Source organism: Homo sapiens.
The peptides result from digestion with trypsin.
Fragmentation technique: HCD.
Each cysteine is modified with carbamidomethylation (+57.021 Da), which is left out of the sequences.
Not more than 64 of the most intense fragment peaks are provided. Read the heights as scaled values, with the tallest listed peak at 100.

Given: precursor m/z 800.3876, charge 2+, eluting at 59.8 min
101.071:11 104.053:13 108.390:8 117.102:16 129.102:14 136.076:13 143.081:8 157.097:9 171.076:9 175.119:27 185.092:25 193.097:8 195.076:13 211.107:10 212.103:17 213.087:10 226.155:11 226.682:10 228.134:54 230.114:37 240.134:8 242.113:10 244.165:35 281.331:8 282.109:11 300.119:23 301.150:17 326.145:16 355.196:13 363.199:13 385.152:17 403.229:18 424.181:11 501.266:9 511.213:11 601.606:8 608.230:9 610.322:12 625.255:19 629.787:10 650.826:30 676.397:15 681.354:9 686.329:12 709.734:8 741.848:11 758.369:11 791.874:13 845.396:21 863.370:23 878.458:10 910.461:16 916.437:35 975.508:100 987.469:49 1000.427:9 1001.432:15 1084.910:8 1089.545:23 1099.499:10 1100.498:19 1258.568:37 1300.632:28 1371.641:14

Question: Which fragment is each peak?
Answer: 157.10 -> a2 | 175.12 -> y1 | 185.09 -> b2 | 282.11 -> b3-H2O | 300.12 -> b3 | 326.15 -> int PNN | 363.20 -> y3 | 424.18 -> int PDPN | 511.21 -> b5 | 608.23 -> b6-NH3 | 625.26 -> b6 | 650.83 -> y12^2 | 676.40 -> y6 | 791.87 -> prec-NH3^2 | 878.46 -> y8 | 975.51 -> y9 | 1089.55 -> y10

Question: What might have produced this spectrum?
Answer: SPDPNNPSDLTVTSR (firm)

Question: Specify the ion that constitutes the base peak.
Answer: m/z 975.508, ion y9, the last 9 residues (PSDLTVTSR), charge 1+.

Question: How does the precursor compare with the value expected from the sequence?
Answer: The calculated m/z comes out at 800.3841, for an error of +4.4 ppm.